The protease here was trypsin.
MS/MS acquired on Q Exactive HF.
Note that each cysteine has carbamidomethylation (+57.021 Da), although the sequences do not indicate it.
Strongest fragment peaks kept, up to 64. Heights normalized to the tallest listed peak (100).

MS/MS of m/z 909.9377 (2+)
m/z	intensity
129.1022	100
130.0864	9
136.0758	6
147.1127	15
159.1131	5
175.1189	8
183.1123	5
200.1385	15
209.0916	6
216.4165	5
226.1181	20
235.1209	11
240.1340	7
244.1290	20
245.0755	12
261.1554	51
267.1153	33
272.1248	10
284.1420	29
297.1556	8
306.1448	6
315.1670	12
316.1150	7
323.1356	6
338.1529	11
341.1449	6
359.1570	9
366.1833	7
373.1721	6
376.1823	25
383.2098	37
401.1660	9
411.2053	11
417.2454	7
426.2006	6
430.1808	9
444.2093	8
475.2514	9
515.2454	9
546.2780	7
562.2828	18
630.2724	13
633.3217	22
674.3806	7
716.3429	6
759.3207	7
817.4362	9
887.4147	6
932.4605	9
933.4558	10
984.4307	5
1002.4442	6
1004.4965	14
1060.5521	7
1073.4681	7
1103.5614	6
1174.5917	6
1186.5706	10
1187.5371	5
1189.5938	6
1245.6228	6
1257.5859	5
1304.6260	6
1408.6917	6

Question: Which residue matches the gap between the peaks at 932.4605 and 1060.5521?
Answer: That is a gap of 128.0916, so it matches lysine (K) (residue mass 128.0950).

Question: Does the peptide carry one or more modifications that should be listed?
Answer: Yes. Modification entry: deamidation on N15.

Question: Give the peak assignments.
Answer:
mz,ion
129.1022,y(1)-H2O
130.0864,y(1)-NH3
147.1127,y(1)
183.1123,b(2)-NH3
200.1385,b(2)
244.1290,y(2)-NH3
245.0755,internal DE
261.1554,y(2)
297.1556,b(3)-H2O
315.1670,b(3)
316.1150,internal DEA
359.1570,y(3)-NH3
373.1721,internal KDE
376.1823,y(3)
426.2006,b(4)-H2O
444.2093,b(4)
475.2514,y(4)
515.2454,b(5)
562.2828,y(5)
630.2724,b(6)
633.3217,y(6)
759.3207,b(7)
817.4362,y(8)
887.4147,b(8)
932.4605,y(9)
933.4558,y(9) 13C
984.4307,b(9)-H2O
1002.4442,b(9)
1060.5521,y(10)
1073.4681,b(10)
1186.5706,b(11)
1189.5938,y(11)
1257.5859,b(12)
1304.6260,y(12)

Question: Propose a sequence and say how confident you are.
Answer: AKDEADEKDAIASVN(deam)NK
Confidence: very likely, 95%

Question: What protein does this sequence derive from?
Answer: 30S ribosomal protein S1 (rpsA, B4ET27, Proteus mirabilis), residues 521 to 537.

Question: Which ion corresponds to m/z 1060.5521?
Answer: At m/z 1060.5521 the ion is y(10), which denotes the last 10 residues (KDAIASVNNK), charge 1+.

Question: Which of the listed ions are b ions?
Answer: b2, b3, b4, b5, b6, b7, b8, b9, b10, b11 and b12.

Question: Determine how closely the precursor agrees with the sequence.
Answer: Computed m/z 909.9394, giving -1.9 ppm error.